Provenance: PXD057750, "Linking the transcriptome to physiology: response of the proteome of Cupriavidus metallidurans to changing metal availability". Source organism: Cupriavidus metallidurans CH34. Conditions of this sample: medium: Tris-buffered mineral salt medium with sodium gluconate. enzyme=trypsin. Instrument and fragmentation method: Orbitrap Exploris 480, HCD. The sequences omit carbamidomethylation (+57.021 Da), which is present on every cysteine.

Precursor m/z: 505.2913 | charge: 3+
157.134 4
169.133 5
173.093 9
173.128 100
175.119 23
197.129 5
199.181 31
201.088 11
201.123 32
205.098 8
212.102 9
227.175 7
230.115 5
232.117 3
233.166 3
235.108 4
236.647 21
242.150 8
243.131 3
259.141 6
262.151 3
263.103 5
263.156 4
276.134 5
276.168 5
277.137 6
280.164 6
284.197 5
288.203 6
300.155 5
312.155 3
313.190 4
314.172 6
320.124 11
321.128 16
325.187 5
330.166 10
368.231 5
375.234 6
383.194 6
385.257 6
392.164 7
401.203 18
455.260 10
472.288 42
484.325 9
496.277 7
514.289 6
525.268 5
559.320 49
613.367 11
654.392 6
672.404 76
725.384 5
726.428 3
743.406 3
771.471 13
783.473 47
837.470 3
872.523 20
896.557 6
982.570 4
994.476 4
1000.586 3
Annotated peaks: internal PV-CO 169.133; internal EA-CO 173.093; a2 173.128; y1 175.119; internal PV 197.129; internal EA 201.088; b2 201.123; internal QT-H2O 212.102; internal QT 230.115; y4²⁺ 236.647; internal LQ 242.150; y2-NH3 259.141; y2 276.168; y5²⁺ 280.164; b3-H2O 312.155; internal ALQ 313.190; internal IEA 314.172; b3 330.166; y3 375.234; b4-H2O 383.194; b4 401.203; y4-NH3 455.260; y4 472.288; b5-H2O 496.277; b5 514.289; y5 559.320; y6-H2O 654.392; y6 672.404; b7-H2O 725.384; y7 771.471; y8 872.523; y9-H2O 982.570; y9 1000.586
Assignment: SIEALQTVLSPVTR (prob. 99%)
Mods: none
Formula: C66H116N18O22
Calculated mass: 1512.8512 Da
Mass error: +0.6 ppm
Bond coverage: 12 of 13
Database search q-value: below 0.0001
Protein: Homoserine dehydrogenase (thrA, Q1LLY1)
Observed mass: 1512.852 Da
Likely interfering peptide: LLGLEVPIR/2 at m/z 505.32, with b2 227.175; b3 284.197; y2 288.203; y3 385.257; y4 484.325; y5 613.367; y7 783.473; y8 896.557